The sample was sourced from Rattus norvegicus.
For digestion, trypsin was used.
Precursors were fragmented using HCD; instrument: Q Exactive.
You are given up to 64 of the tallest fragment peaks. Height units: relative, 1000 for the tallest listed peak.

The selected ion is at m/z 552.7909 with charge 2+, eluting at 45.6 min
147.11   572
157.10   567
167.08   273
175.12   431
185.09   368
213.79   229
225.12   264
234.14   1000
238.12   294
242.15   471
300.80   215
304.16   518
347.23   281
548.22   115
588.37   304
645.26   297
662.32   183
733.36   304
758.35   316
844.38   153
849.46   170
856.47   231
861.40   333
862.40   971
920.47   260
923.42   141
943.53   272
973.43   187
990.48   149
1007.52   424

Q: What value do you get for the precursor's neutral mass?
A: Computed: 1103.567 Da. Method: (m/z − 1.00728) × 2.

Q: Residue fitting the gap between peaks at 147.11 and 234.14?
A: The residue matching the gap of 87.03 is serine (S), residue mass 87.03.

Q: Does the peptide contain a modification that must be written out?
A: Yes - oxidation on M5.

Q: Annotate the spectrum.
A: 147.11 y1 | 157.10 a2 | 167.08 b2-H2O | 185.09 b2 | 234.14 y2 | 238.12 b3-H2O | 242.15 internal GAL | 347.23 y3 | 588.37 y6 | 645.26 b7 | 758.35 b8 | 849.46 y8 | 920.47 y9 | 943.53 y10-CH4SO | 990.48 y10-NH3 | 1007.52 y10

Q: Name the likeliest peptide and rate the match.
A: PSANM(ox)GALISK
Conf.: very strong
Other possibilities: none

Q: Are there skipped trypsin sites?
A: Missed cleavages: none.

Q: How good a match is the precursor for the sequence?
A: The error is +2.5 ppm relative to the theoretical m/z of 552.7895.